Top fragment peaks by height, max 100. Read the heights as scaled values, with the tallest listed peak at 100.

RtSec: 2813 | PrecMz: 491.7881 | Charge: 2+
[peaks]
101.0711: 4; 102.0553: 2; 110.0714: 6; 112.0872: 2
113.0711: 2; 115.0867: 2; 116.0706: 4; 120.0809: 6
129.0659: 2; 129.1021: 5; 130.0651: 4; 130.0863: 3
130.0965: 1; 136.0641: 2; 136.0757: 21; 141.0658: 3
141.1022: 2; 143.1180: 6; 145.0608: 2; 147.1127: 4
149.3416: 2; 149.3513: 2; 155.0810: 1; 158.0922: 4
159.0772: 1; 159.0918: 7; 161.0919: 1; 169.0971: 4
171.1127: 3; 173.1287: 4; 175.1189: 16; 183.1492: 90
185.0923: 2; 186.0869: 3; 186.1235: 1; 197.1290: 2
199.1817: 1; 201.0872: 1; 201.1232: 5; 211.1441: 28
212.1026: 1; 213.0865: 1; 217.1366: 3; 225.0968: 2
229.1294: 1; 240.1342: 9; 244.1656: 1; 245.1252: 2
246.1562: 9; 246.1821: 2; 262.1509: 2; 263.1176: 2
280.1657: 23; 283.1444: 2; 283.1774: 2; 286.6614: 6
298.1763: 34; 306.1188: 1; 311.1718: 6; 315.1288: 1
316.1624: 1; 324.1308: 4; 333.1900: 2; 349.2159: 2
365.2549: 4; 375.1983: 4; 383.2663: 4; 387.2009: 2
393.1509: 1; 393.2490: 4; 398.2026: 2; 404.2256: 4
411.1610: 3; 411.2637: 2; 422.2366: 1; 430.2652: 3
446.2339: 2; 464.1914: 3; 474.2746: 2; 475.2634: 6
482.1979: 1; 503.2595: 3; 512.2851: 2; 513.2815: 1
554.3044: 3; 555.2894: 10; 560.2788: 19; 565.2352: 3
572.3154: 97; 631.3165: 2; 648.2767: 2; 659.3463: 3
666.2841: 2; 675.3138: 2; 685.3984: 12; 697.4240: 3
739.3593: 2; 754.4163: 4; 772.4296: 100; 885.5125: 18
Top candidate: PISLPAAASR (0.99)
Elemental formula: C43H75N13O13
Precursor error: +0.9 ppm
Share of listed intensity explained: 71%
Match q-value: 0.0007
Observed mass: 981.562 Da
Specificity: one end was not made by the enzyme
Identified fragments: {"y1": 175.1189, "y2": 262.1509, "y3": 333.1900, "y4": 404.2256, "y5": 475.2634, "y6": 572.3154, "y6++": 286.6614, "y7": 685.3984, "y8": 772.4296, "y9": 885.5125, "b2": 211.1441, "b3": 298.1763, "b4": 411.2637, "y1-NH3": 158.0922, "y2-NH3": 245.1252, "y3-NH3": 316.1624, "y4-NH3": 387.2009, "y5-H2O++": 229.1294, "y6-H2O": 554.3044, "y6-NH3": 555.2894, "y8-H2O": 754.4163, "b3-H2O": 280.1657, "b4-H2O": 393.2490, "a2": 183.1492, "a4": 383.2663, "int. AS-H2O": 141.0658, "int. PA-CO": 141.1022, "int. AS": 159.0772, "int. PA": 169.0971, "int. IS-CO": 173.1287, "int. IS": 201.1232, "int. PAA": 240.1342, "int. PAAA": 311.1718, "int. PAAAS": 398.2026, "imm(R-NH3)": 112.0872}

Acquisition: The sample derives from Homo sapiens. Experimental condition: strain: OSU-CLL; material: cells; treatment: alkyne-tagged analog 19; time: 2 h; extract: click-chemistry biotin azide streptavidin pull-down, tryptic digest. Peptides were generated by digestion with trypsin. Fragmentation: HCD; instrument: Orbitrap Fusion Lumos.